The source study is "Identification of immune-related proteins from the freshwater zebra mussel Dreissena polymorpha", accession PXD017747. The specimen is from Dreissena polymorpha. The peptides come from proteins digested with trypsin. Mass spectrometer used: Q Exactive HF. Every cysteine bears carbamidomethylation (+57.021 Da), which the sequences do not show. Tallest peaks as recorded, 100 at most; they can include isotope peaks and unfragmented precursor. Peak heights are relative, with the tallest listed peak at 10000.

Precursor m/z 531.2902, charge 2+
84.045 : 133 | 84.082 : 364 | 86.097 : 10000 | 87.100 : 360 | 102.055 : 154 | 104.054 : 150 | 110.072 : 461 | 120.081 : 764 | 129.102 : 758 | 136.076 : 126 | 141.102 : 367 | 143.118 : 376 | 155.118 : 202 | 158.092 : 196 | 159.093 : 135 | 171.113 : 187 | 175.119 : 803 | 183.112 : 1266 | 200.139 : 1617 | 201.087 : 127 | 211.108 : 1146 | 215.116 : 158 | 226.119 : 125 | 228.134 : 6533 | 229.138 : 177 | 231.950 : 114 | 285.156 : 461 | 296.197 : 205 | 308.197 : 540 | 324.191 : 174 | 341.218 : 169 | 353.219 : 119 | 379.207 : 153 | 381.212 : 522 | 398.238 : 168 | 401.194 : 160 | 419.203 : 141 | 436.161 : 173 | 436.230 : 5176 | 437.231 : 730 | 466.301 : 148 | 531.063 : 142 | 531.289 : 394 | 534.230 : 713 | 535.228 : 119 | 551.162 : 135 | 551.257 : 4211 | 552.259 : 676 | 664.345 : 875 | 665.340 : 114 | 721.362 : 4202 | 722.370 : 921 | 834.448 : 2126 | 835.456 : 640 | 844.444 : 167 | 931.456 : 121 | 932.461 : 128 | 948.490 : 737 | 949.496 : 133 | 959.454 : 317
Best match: INIGIN[Deamidated]GFGR, almost certain, 99%
Chemical formula: C47H76N14O14 | Precursor mass error: -0.7 ppm | Share of listed intensity explained: 87% | Bonds covered: 8 of 9 | Protein's organism: Dreissena polymorpha | Order taken from the database: F8-G9
Assignments: imm. L/I at 86.097, b2 at 228.134, y4 at 436.230, y5 at 551.257, y7 at 721.362, y8 at 834.448, a2 at 200.139, b2-NH3 at 211.108, y7 13C at 722.370, y6 at 664.345, y1 at 175.119, imm. F at 120.081, y9 at 948.490, y4 13C at 437.231, y5-NH3 at 534.230, y5 13C at 552.259, y8 13C at 835.456, b4-NH3 at 381.212, internal NIG at 285.156, precursor++ at 531.289, internal IG-CO at 143.118, imm. L/I 13C at 87.100, y1-NH3 at 158.092, internal IG at 171.113, b2 13C at 229.138, b3-NH3 at 324.191, b3 at 341.218, b4 at 398.238, y2-NH3 at 215.116, y3 at 379.207, y4-NH3 at 419.203, y9 13C at 949.496, y9-NH3 13C at 932.461, y9-NH3 at 931.456, y5-NH3 13C at 535.228